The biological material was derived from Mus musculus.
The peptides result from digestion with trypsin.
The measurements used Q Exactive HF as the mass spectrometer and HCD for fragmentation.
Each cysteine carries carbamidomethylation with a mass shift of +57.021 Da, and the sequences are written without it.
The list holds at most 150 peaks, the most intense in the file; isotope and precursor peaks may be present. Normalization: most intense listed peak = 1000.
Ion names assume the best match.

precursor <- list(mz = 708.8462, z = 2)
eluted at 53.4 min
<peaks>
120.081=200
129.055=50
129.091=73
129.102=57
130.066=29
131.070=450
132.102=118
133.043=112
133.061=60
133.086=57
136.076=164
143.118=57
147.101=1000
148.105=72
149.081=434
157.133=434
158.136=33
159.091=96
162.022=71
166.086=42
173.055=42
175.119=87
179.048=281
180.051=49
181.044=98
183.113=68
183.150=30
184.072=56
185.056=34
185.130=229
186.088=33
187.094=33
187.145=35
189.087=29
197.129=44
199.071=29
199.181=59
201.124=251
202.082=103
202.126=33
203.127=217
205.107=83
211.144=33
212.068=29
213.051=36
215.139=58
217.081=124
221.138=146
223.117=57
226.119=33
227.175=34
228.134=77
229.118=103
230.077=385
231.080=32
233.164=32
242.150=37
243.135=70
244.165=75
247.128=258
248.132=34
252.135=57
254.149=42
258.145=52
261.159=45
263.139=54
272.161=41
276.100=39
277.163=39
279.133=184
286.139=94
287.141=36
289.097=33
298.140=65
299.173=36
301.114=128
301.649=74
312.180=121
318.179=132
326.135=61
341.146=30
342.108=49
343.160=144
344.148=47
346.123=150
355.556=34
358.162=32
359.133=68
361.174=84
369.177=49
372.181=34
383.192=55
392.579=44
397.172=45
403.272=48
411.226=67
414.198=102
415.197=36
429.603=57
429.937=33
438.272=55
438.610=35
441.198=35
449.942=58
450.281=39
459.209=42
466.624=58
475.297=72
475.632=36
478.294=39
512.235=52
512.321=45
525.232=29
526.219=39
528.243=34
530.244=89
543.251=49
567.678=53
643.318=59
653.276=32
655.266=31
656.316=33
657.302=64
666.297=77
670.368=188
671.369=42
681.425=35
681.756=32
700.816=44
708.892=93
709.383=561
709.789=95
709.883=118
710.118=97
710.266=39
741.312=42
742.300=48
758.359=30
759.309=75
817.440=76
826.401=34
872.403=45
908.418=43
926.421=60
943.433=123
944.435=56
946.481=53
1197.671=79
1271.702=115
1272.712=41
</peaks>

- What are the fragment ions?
  132.102	y1
157.133	a2
158.136	a2 M+1
185.130	b2
229.118	y2-H2O
244.165	a3
247.128	y2
248.132	y2 M+1
254.149	b3-H2O
272.161	b3
343.160	y3-H2O
344.148	y3-NH3
361.174	y3
383.192	b4-H2O
512.235	b5-H2O
530.244	b5
643.318	b6
758.359	b7
872.403	b8
926.421	b9-NH3
943.433	b9
944.435	b9 M+1

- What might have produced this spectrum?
  AISEELDNALNDI (confidence 0.99)

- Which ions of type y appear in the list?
  y1, y2 and y3.

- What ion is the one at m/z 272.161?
  The m/z 272.161 peak is b3, meaning the first 3 residues (AIS), charge 1+.

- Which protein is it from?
  Tropomyosin beta chain (Tpm2, P58774), residues 269 to 281.